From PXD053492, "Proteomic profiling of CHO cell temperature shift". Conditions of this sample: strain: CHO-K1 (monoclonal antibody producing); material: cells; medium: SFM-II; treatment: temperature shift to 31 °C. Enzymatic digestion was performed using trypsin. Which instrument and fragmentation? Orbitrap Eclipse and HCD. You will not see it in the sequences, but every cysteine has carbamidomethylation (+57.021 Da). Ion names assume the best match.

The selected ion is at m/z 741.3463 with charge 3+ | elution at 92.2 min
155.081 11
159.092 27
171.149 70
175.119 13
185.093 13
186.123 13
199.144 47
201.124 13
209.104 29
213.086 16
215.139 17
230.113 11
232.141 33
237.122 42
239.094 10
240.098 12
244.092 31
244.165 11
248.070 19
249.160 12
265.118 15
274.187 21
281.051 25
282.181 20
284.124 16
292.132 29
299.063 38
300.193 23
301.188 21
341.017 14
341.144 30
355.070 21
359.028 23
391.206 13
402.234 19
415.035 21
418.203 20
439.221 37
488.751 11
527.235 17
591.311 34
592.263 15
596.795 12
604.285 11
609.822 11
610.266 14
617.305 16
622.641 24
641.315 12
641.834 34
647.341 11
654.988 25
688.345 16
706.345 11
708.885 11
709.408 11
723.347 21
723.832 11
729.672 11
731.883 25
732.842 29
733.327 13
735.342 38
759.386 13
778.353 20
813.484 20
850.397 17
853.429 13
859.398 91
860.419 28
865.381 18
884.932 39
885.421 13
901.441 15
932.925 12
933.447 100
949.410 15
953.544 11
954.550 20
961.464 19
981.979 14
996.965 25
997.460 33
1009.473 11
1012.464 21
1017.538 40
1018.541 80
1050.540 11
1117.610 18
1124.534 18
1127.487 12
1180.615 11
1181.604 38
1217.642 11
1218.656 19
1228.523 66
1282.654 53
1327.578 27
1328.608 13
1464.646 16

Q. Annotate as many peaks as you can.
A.
175.12: y1
232.14: y2
418.20: y4
604.29: y5
778.35: y7
865.38: y8
1012.46: y9
1127.49: y10
1228.52: y11
1327.58: y12
1464.65: y13
732.84: y13^2+
859.40: y16^2+
932.93: y17^2+
961.46: y18^2+
996.97: y19^2+
230.11: b2
723.83: y13-H2O^2+
850.40: y16-H2O^2+
213.09: b2-NH3
284.12: b3-NH3
341.14: b4-NH3
641.32: b7-H2O
439.22: b9-H2O^2+
488.75: b10-H2O^2+
596.80: b12-H2O^2+
735.34: precursor-H2O^3+
244.09: int(ADG)
391.21: int(PGVH)
159.09: Imm-W
997.46: y19^2+ M+1

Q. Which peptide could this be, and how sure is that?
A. QTAGFPGVHVTDFSSSWADGR, confident, 99%
Likely interfering peptide: VVTYGM(+15.99)ANLLTGPK (2+, m/z 740.40): b2 199.14, y2 244.17, b3 300.19, y3 301.19, y4 402.23, y8 813.48, y10 1017.54